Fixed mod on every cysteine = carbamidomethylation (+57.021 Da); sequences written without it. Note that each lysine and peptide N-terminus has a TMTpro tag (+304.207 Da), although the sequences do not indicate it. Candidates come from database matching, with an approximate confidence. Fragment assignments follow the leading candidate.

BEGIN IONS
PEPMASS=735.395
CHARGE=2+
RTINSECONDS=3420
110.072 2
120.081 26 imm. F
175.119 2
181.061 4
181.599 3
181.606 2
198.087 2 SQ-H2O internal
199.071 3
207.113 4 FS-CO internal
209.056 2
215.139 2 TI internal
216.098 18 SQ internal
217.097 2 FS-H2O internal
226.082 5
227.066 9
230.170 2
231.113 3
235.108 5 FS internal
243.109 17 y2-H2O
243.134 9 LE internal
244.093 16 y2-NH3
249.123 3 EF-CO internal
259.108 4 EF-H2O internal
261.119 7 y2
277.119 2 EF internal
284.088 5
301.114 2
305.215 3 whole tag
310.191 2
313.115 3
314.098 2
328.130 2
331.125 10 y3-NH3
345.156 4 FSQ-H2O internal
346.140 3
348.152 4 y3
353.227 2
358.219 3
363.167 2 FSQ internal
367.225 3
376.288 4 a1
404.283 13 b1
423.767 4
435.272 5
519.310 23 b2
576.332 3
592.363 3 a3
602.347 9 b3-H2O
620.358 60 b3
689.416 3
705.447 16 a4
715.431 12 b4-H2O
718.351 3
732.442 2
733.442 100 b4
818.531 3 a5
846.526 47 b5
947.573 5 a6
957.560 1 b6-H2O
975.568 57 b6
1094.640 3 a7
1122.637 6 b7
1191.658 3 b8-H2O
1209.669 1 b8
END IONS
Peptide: VDTILEFSQN
Assignment confidence: 0.99
Runners-up: none close
Intensity explained: 86%; Species: Mus musculus; Peptide ends: one end was not made by the enzyme

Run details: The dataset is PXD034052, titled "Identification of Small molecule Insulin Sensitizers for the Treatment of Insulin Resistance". Sample: Mus musculus. Experimental condition: multiplex: pooled TMTpro-16plex channels of mixed experimental conditions. The digesting enzyme was trypsin. The instrument was Orbitrap Eclipse, and the fragmentation method was HCD.